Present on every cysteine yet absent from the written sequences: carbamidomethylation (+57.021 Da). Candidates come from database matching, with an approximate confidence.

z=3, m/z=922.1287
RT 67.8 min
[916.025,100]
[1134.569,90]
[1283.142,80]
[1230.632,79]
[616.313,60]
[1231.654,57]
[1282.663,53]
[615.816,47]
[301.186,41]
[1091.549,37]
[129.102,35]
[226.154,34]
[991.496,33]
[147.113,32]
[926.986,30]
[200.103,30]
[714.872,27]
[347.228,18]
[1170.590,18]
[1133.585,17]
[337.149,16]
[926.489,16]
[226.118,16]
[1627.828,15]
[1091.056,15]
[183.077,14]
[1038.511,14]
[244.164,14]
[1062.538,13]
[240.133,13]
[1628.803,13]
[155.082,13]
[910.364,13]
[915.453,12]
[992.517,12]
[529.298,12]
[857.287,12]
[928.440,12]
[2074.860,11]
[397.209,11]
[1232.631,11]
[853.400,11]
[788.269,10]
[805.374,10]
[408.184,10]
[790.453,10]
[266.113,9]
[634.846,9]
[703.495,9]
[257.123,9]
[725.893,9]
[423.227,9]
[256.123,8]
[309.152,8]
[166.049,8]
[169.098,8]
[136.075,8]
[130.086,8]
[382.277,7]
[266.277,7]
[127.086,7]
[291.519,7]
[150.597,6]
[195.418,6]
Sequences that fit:
#1 AQGPAASAEEPKPVEAPAANSDQTVTVK via the M+1 peak - 90%
Bonds covered: 11 of 27
Taxon: Homo sapiens
Annotation:
y1	147.113
y3	347.228
y9	991.496
y10	1062.538
y11	1133.585
y12	1230.632
y12++	615.816
y18++	926.489
y21++	1091.056
y22++	1134.569
y26++	1282.663
b2	200.103
b3	257.123
y1-H2O	129.102
y1-NH3	130.086
b2-NH3	183.077
b4-NH3	337.149
b5-NH3	408.184
int GPA	226.118
int PAA	240.133
int PVEA	397.209
y12++ isotope	616.313
y18++ isotope	926.986
y21++ isotope	1091.549

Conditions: Taxon: Homo sapiens. Serum-free conditioned medium was filtered, concentrated (10 kDa cutoff), dissolved in urea/thiourea, reduced, alkylated, trypsin digested and desalted on C18 StageTips. 4 h gradient on a 50 cm C18 EasySpray column, Q Exactive top10 DDA. Experimental condition: material: conditioned medium (secretome); treatment: normoxia (21% oxygen); time: 24 h; medium: serum-free DMEM; method: SILAC (heavy R10/K8 and light R0/K0, mixed 1:1); silac mix: bone tropic light, parental heavy. Enzyme: trypsin. Fragmentation: HCD.